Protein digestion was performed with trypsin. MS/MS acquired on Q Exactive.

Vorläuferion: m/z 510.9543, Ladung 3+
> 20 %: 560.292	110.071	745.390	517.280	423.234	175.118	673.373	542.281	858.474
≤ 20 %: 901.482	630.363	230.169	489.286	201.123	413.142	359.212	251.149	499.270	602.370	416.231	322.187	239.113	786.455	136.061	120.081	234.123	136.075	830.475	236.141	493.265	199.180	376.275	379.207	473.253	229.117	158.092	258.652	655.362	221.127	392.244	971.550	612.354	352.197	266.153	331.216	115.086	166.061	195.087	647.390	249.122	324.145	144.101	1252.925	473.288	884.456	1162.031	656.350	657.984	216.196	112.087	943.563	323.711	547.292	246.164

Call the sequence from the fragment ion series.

The precursor sits at m/z 510.9543 with charge 3+, so the neutral mass is 1529.841 Da.

y ions, from the C-terminus, starting at water plus a proton (19.018):
y1 175.118: +156.100 = R
y2 322.187: +147.069 = F
y3 423.234: +101.047 = T
y4 560.292: +137.058 = H
y5 673.373: +113.081 = L/I
y6 786.455: +113.082 = L/I
y7 901.482: +115.027 = perhaps D
Remainder from the last y ion to MH+: 629.37 = residues left unassigned

b series (read from the N-terminus; start 1.007, a proton):
b1 359.212: +358.205 = E with the terminal +229.16
b2 416.231: +57.019 = G
b3 517.280: +101.049 = T
b4 630.363: +113.083 = L/I
b5 745.390: +115.027 = perhaps D
b6 858.474: +113.084 = L/I
b7 971.550: +113.076 = L/I

So far the sequence reads [TMT6plex]-EGTL{115.027}LLHTFR, with masses in place of the unread parts. Each L may be isoleucine.

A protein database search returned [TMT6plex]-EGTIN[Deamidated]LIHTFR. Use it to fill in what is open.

N[Deamidated] accounts for the 115.027 gap (calc. 115.027).
Its calculated mass is 1529.840 Da, and the precursor gives 1529.841.

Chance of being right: 99%
Peak labels: y1 at 175.12 | y2 at 322.19 | y3 at 423.23 | y4 at 560.29 | y5 at 673.37 | y6 at 786.46 | y7 at 901.48 | b1 at 359.21 | b2 at 416.23 | b3 at 517.28 | b4 at 630.36 | b5 at 745.39 | b6 at 858.47 | b7 at 971.55 | y1-NH3 at 158.09 | y4-H2O at 542.28 | y5-H2O at 655.36 | y5-NH3 at 656.35 | y7-NH3 at 884.46 | b3-H2O at 499.27 | b4-H2O at 612.35 | a1 at 331.22 | a3 at 489.29 | a4 at 602.37 | a6 at 830.48 | a7 at 943.56 | int. IN[Deamidated]-CO at 201.12 | int. TF-CO at 221.13 | int. IN[Deamidated] at 229.12 | int. HT at 239.11 | int. TF at 249.12 | int. IH at 251.15 | int. IHT at 352.20 | H immonium at 110.07 | R-NH3 immonium at 112.09 | F immonium at 120.08 | intact tag at 230.17